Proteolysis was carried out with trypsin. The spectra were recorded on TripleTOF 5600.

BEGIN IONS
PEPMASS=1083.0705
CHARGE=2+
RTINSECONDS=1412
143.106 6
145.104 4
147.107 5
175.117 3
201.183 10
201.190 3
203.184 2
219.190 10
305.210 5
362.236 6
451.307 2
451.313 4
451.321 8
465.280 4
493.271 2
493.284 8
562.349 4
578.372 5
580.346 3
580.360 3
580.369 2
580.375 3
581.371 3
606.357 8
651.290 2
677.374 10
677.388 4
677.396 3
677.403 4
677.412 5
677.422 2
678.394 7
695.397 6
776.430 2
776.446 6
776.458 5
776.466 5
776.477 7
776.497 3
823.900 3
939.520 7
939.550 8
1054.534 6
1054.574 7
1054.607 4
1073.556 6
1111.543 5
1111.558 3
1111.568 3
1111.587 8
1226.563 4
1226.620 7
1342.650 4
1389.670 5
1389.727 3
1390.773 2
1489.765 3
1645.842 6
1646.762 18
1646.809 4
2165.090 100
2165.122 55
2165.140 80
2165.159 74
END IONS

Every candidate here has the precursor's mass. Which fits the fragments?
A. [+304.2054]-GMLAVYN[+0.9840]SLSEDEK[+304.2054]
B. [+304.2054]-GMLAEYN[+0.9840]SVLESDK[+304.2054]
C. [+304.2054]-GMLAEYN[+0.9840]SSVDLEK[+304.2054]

Answer: A
Count the b and y ions that match: 13 for A, 5 for B and 6 for C.

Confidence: 99%
Labelled peaks:
- 362.236: b1
- 451.321: y1
- 465.280: a2
- 493.271: b2
- 562.349: y2-18
- 578.372: a3
- 580.360: y2
- 606.357: b3
- 677.374: y3-18
- 677.396: b4
- 695.397: y3
- 776.466: b5
- 939.520: b6
- 1054.574: b7
- 1111.587: y7
- 1226.620: y8
- 1389.670: y9
- 2165.122: precursor